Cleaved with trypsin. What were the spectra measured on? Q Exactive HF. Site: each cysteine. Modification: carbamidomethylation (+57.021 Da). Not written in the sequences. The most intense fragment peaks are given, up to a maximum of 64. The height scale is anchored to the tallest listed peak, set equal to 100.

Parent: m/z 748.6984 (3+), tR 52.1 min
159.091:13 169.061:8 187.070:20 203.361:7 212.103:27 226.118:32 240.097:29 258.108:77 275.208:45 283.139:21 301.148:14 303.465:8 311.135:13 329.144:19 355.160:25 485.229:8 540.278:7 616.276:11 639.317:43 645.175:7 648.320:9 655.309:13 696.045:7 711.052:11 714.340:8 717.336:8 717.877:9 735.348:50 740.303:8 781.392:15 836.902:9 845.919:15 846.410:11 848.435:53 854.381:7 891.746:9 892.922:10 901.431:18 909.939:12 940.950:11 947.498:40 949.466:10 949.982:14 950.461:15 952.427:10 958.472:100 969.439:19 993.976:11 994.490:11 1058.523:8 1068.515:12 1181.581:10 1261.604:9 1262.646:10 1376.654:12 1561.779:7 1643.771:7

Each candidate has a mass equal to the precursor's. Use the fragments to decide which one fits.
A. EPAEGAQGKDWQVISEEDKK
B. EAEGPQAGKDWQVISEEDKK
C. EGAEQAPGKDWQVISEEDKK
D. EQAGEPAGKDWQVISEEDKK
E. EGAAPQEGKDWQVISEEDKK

E, EGAAPQEGKDWQVISEEDKK. b and y ions matched: 8 for A, 8 for B, 11 for C, 12 for D and 15 for E.

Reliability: 0.99
Annotation: imm W 159.09, b2-H2O+ 169.06, b2+ 187.07, int PQ 226.12, b3-H2O+ 240.10, b3+ 258.11, y2+ 275.21, a4+ 301.15, b4-H2O+ 311.14, b4+ 329.14, int PQE 355.16, int PQEGK 540.28, y5+ 648.32, y6-H2O+ 717.34, y6+ 735.35, y13++ 781.39, y14-H2O++ 836.90, y14++ 845.92, y7+ 848.44, y15-NH3++ 901.43, y15++ 909.94, y8+ 947.50, y16-H2O++ 949.47, y16++ 958.47, y17++ 993.98, y9-NH3+ 1058.52, y11+ 1376.65, y13+ 1561.78